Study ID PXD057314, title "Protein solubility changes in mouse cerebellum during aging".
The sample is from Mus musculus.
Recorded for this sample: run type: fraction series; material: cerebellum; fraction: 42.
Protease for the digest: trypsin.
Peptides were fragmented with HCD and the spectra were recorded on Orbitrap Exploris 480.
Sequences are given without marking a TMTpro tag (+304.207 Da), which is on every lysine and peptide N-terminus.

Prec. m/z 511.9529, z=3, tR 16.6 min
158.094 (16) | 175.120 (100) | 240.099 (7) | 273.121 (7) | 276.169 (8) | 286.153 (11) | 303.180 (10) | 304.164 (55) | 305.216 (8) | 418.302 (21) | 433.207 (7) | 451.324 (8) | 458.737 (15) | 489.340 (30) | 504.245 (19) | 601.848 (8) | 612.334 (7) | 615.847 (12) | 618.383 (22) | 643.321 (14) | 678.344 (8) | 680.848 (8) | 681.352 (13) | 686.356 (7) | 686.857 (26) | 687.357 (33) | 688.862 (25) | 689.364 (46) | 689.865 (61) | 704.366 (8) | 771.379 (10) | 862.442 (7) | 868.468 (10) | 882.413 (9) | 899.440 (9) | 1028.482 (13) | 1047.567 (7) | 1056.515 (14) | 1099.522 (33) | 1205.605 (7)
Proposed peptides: {"LAEQQRAEER": "99%"}
Elemental formula: C57[13C]7H109N19[15N]2O22 | Cleavages seen: 7 of 9 | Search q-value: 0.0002 | Protein: Plectin (Plec, Q9QXS1) | Location: 1495-1504 | Taxon: Mus musculus
Fragment assignments:
158.094	y1-NH3
175.120	y1
286.153	y2-H2O
304.164	y2
305.216	intact tag
418.302	b1
433.207	y3
458.737	y7^2
489.340	b2
504.245	y4
615.847	b8^2
618.383	b3
643.321	y5-NH3
771.379	y6-NH3
899.440	y7-NH3
1028.482	y8-NH3
1099.522	y9-NH3